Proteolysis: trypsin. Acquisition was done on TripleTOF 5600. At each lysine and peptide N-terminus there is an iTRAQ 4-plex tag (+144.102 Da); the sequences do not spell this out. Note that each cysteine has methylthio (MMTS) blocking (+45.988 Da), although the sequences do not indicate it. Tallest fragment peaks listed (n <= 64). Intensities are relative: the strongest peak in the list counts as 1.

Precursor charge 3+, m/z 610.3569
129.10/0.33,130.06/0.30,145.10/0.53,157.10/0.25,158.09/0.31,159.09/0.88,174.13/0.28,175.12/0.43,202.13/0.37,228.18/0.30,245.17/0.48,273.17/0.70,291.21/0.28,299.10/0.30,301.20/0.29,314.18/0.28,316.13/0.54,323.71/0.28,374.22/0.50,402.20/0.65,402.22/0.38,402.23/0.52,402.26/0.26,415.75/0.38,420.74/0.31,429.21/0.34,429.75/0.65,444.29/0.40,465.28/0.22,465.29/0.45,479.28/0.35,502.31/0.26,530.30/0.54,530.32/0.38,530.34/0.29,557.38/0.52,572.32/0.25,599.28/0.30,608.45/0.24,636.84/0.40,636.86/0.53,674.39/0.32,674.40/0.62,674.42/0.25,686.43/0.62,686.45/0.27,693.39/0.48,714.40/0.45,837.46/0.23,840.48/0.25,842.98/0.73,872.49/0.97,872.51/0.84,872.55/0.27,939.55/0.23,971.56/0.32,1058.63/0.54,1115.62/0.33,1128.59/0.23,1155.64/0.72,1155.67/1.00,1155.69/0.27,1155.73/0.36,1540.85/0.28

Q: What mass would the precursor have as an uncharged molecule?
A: Multiplying (m/z − 1.00728) by 3 gives a neutral mass of 1828.049 Da.

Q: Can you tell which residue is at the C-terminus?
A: R, arginine.

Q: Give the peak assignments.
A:
175.12,y1
444.29,y4
557.38,y5
686.43,y6
872.49,y7
971.56,y8
1155.64,y10
202.13,b1
273.17,b2
402.20,b3
674.40,b4
429.75,b6^2
479.28,b7^2
572.32,b8^2
636.84,b9^2
693.39,b10^2
158.09,y1-NH3
314.18,y3-NH3
840.48,b6-H2O
420.74,b6-H2O^2
939.55,b7-H2O
245.17,a2
374.22,a3
429.21,internal WEL
159.09,immonium W

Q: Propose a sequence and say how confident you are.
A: GAEKPSVWELLGVR
Reliability: secure, 99%